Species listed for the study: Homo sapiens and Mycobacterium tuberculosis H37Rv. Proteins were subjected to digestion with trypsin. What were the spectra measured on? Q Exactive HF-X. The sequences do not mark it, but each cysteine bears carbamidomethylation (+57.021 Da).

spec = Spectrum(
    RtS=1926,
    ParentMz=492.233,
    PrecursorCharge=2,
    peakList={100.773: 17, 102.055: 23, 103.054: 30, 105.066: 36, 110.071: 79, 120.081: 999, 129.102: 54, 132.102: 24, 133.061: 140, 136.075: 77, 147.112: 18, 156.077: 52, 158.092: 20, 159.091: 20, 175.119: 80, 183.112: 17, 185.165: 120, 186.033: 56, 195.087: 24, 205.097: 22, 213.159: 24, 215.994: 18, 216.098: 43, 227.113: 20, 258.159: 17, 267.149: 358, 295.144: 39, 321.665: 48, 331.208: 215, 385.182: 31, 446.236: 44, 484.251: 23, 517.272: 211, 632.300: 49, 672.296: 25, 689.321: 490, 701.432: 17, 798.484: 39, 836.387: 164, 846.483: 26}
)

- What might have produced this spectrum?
  FFGDADGVR
How sure: high

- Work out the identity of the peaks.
  immonium F = 120.081; y7 = 689.321; a2 = 267.149; y3 = 331.208; y5 = 517.272; y8 = 836.387; y1 = 175.119; y6 = 632.300; y4 = 446.236; b2 = 295.144; y7-17 = 672.296; internal FG = 205.097; y1-17 = 158.092